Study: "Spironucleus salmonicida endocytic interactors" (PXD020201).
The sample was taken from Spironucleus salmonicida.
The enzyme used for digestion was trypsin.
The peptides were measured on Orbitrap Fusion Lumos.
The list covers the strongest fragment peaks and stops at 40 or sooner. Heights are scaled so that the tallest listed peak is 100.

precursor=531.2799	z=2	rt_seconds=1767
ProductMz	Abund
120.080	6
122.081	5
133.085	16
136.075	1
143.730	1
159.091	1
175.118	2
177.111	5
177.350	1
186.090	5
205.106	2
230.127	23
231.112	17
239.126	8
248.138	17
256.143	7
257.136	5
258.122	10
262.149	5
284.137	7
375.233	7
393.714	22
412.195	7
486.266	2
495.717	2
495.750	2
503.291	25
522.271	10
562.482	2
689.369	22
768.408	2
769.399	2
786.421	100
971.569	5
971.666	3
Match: QFPWQLSR, 99%
PTMs: none
Formula: C50H72N14O12
Theoretical neutral mass: 1060.5454 Da
Precursor error: -0.2 ppm
Bond coverage: 6 of 7
Species: Spironucleus salmonicida
Observed mass: 1060.545 Da
Order taken from the database: Q1-F2
Assigned peaks: 175.118 is y1 | 262.149 is y2 | 375.233 is y3 | 503.291 is y4 | 689.369 is y5 | 786.421 is y6 | 393.714 is y6++ | 486.266 is y4-NH3 | 768.408 is y6-H2O | 769.399 is y6-NH3 | 258.122 is b2-H2O | 248.138 is a2 | 522.271 is prec-H2O++ | 256.143 is PW-CO internal | 284.137 is PW internal | 412.195 is PWQ internal | 120.080 is imm F | 159.091 is imm W